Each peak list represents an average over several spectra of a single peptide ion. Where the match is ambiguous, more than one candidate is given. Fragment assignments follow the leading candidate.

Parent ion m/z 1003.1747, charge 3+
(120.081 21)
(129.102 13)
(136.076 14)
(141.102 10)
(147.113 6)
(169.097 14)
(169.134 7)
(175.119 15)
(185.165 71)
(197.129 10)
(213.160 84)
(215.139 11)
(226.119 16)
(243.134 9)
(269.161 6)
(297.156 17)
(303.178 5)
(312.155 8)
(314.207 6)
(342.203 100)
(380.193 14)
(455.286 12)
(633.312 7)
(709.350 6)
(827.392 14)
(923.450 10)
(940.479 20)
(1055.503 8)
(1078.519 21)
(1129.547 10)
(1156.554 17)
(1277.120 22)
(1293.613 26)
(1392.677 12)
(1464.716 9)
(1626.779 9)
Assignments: 120.08 [immonium F], 136.08 [immonium Y], 141.10 [internal PA-CO], 169.10 [internal PA], 169.13 [internal PV-CO], 175.12 [y1], 185.17 [a2], 197.13 [internal PV], 213.16 [b2], 215.14 [internal EL-CO], 226.12 [internal PAG], 243.13 [internal EL], 297.16 [internal PAGA], 303.18 [y3], 312.16 [internal PVD], 314.21 [a3], 342.20 [b3], 455.29 [b4], 633.31 [y6], 827.39 [y8], 923.45 [y9-NH3], 940.48 [y9], 1055.50 [y10], 1078.52 [y20^2+], 1156.55 [y11], 1277.12 [y25^2+], 1293.61 [y12], 1392.68 [y13], 1626.78 [y15]
Assignment: IVELPAGATPVDFAYAVHTDIGHAC(cam)VGAR
Probability: 0.99
Modifications: carbamidomethylation on C25; Formula: C134H207N37O40S; Explained intensity: 90%; Residues whose order the peaks leave open: I1-V2, P5-T9, P10-A14, Y15-A16, G22-H23, A24-V26, G27-A28

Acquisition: The sample material stems from Escherichia coli. Peptides were fragmented with HCD.